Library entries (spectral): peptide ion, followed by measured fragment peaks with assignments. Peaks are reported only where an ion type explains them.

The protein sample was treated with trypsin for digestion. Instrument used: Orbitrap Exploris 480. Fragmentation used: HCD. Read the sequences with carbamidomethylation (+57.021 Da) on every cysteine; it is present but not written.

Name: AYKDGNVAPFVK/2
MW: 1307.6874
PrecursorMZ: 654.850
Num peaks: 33
120.081 35 immonium F
129.102 999 y1-H2O
130.086 84 y1-NH3
136.076 230 immonium Y
147.113 200 y1
207.112 280 a2
217.134 30 internal-PF-CO
235.107 60 b2
244.128 27 internal-KD
245.128 56 internal-PF
246.181 104 y2
292.165 65 internal-YK
344.198 38 internal-PFV
458.730 28 b9^2
478.230 95 b4
490.302 343 y4
529.289 40 y10-NH3^2
537.800 491 y10^2
561.339 150 y5
619.334 121 y11^2
645.849 39 prec-H2O^2
646.349 51 prec-H2O^2 isotope
660.407 54 y6
730.352 26 b7-H2O
748.363 64 b7
802.378 36 b8-NH3
819.399 118 b8
831.473 199 y8
928.484 57 y9-H2O
946.499 525 y9
1063.520 74 b10
1074.594 207 y10
1162.594 38 b11
Certainty: 0.99